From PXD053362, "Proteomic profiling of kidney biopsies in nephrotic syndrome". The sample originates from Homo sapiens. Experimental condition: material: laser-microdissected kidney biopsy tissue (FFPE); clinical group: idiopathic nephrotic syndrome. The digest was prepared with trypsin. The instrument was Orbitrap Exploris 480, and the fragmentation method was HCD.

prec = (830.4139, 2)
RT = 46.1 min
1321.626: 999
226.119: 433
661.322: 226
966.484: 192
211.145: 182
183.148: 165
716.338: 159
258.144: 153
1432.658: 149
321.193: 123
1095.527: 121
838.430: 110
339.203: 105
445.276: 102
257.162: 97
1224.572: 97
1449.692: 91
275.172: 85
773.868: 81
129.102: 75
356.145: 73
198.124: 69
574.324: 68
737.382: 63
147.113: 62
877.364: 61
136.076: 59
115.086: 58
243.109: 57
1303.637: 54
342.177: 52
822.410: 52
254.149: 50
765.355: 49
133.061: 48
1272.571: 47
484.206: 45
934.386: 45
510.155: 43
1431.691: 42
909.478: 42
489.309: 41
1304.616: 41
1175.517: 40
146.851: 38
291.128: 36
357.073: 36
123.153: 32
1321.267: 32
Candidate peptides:
1. LPQPEEGATYEGIQK (prob. 75%)
2. IPQPEEGATYEGIQK (prob. 20%)
Precursor neutral mass: 1658.813 Da
Ion assignments for the leading candidate:
  129.102 y1-H2O
  136.076 Imm-Y
  147.113 y1
  183.148 a2
  198.124 PQ-CO internal
  211.145 b2
  226.119 PQ internal
  257.162 y2-H2O
  258.144 y2-NH3
  275.172 y2
  321.193 b3-H2O
  339.203 b3
  356.145 PEE internal
  445.276 y4
  484.206 QPEE internal
  574.324 y5
  661.322 y12^2
  716.338 y13-H2O^2
  737.382 y6
  765.355 y14-NH3^2
  773.868 y14^2
  822.410 b8
  838.430 y7
  909.478 y8
  966.484 y9
  1095.527 y10
  1224.572 y11
  1272.571 b12
  1303.637 y12-H2O
  1304.616 y12-NH3
  1321.626 y12
  1431.691 y13-H2O
  1432.658 y13-NH3
  1449.692 y13